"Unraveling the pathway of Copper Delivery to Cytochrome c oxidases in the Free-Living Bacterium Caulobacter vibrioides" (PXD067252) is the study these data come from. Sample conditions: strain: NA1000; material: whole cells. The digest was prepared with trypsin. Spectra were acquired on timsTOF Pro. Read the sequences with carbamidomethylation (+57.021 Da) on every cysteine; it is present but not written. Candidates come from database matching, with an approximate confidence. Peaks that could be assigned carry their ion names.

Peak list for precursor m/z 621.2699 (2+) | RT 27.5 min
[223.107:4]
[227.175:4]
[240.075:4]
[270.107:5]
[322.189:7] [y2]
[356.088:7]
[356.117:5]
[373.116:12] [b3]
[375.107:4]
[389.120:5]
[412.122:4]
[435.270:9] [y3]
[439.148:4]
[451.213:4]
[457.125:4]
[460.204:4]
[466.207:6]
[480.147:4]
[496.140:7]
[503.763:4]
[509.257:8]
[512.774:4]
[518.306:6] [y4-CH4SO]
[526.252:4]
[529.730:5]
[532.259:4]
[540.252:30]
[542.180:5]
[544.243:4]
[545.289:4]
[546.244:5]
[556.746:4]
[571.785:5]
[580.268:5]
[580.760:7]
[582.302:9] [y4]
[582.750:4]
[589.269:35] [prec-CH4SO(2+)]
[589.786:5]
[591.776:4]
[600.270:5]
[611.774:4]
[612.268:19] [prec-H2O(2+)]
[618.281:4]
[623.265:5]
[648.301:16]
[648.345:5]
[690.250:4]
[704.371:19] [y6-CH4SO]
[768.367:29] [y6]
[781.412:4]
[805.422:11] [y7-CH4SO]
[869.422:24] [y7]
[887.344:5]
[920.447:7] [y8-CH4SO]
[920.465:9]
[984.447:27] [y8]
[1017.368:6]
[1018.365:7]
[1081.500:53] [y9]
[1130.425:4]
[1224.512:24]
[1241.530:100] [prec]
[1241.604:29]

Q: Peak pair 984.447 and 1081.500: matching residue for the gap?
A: The gap equals 97.053 and corresponds to proline (P), which has a residue mass of 97.053.

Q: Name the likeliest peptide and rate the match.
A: CPDTGEM[Oxidation]IFR, confident

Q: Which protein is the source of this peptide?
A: Acetyl-coenzyme A carboxylase carboxyl transferase subunit beta (accD, B8H660), residues 49 to 58.

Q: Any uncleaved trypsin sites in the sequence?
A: Zero.

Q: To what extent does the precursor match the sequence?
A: Using the theoretical m/z of 621.2681, one obtains an error of +2.9 ppm.

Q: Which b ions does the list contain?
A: b3.